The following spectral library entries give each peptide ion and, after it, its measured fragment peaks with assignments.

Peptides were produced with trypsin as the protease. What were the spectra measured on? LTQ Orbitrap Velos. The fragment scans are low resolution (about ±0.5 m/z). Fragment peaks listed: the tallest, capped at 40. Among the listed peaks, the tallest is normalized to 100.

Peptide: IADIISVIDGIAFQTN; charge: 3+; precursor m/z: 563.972
234.05	14	y2
344.15	13	y3-H2O
362.15	12	y3
413.31	37	b8 2+ or b4
415.20	18	?
472.32	19	?
491.19	35	y4-H2O
492.20	13	?
499.39	16	b10 2+
509.24	65	y4
510.25	18	y4 13C
519.26	16	?
526.25	53	b5
527.34	20	b5 13C
528.50	24	?
529.35	21	?
541.86	44	?
545.22	22	?
546.18	17	?
547.03	35	b11-H2O 2+
580.25	63	y5
581.27	16	y5 13C
585.31	14	a6
591.44	100	b12 2+
630.02	23	?
631.23	26	?
632.34	26	?
664.98	14	b13 2+
694.34	30	b7-H2O
712.30	40	b7
713.37	13	b7 13C
745.33	18	?
746.36	12	?
750.33	15	y7
779.61	21	b15 2+
825.50	15	b8
847.40	14	y8-H2O
865.35	14	y8
997.46	53	b10
998.49	19	b10 13C
Probability correct: 90%
Could also be: IADILSVIDGIAFQTN - 10%